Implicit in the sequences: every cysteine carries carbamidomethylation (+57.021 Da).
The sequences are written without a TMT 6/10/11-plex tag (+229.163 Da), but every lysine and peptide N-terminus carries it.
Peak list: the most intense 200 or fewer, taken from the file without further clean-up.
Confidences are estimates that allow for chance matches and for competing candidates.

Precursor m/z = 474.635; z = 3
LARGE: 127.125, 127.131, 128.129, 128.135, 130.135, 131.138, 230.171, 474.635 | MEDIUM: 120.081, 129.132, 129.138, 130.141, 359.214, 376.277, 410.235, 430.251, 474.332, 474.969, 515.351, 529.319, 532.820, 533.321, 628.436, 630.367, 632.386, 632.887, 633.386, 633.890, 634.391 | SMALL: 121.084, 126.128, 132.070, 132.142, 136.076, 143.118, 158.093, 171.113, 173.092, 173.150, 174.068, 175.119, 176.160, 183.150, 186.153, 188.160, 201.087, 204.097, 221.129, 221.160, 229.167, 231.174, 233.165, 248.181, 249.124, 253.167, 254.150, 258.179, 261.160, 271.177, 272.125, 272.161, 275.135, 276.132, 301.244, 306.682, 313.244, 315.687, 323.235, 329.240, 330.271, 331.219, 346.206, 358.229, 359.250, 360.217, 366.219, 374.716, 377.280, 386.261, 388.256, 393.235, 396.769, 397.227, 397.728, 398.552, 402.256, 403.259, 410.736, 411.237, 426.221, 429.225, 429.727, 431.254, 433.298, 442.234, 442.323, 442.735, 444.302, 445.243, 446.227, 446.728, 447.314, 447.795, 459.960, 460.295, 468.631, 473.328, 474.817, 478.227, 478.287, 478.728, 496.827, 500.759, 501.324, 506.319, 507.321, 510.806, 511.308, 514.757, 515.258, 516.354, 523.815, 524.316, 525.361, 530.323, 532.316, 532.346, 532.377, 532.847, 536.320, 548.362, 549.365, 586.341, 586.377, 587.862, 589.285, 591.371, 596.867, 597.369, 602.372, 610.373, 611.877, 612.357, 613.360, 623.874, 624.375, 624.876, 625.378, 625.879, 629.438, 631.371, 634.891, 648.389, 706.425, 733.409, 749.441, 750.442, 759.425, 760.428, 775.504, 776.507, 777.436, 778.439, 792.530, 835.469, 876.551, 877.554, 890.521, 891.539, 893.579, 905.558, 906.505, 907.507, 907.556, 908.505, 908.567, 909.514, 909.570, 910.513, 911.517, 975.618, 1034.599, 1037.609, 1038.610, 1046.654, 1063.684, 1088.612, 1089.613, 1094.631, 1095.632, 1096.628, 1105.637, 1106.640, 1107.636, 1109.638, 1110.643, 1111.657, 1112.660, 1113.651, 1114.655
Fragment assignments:
y1+ +K 376.28
y2+ +R 532.38
y3++ +L 323.24
y4+ +F 792.53
y4++ 396.77
y5+ +T 893.58
y6++ +V 496.83
y7+ +A 1063.68
y7++ 532.35
b1+ +E 359.21
b2+ +A 430.25
b3+ +V 529.32
b4+ +T 630.37
b5+ +F 777.44
b6+ +L 890.52
b7++ +R 523.82
y1-NH3+ 359.25
y2-NH3+ 515.35
y2-NH3++ 258.18
y3-NH3+ 628.44
y4-NH3+ 775.50
y4-NH3++ 388.26
y5-NH3+ 876.55
y6-NH3+ 975.62
y7-NH3+ 1046.65
b4-H2O+ 612.36
b5-H2O+ 759.43
a1+ 331.22
a2+ 402.26
a3+ 501.32
a4+ 602.37
a5+ 749.44
prec-H2O+++ 468.63
prec+++ 474.64
int. AVT-H2O 254.15
int. AVT 272.16
Imm-F 120.08
intact tag 230.17
reporter ion 126.13
reporter ion 127.13
reporter ion 127.13
reporter ion 128.13
reporter ion 128.14
reporter ion 129.13
reporter ion 129.14
reporter ion 130.14
reporter ion 130.14
reporter ion 131.14
Imm-F isotope 121.08
reporter ion isotope 132.14
intact tag isotope 231.17
b1+ isotope 360.22
y1+ isotope 377.28
a2+ isotope 403.26
b2+ isotope 431.25
prec+++ isotope 474.97
y2-NH3+ isotope 516.35
b7++ isotope 524.32
b3+ isotope 530.32
y7++ isotope 532.85
b4-H2O+ isotope 613.36
y3-NH3+ isotope 629.44
b4+ isotope 631.37
a5+ isotope 750.44
b5-H2O+ isotope 760.43
y4-NH3+ isotope 776.51
b5+ isotope 778.44
y5-NH3+ isotope 877.55
Rank 1: EAVTFLRK
Match probability: 99%
Mods: only the fixed ones
Share of listed intensity explained: 62%
Bond coverage: 7 of 7
Species: Mus musculus
Observed mass: 1420.883 Da
Order not shown by the fragments: none

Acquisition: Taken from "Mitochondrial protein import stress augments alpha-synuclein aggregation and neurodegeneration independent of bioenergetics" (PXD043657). Derived from Mus musculus. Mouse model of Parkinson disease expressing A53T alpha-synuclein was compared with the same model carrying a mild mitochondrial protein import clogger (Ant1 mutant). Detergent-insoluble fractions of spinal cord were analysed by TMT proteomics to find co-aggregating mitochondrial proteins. The sample: material: spinal cord, Triton X-100 insoluble fraction; extract: 0.5% Triton X-100 insoluble fraction. The sample was digested using trypsin. The measurements were made on Orbitrap Fusion Lumos.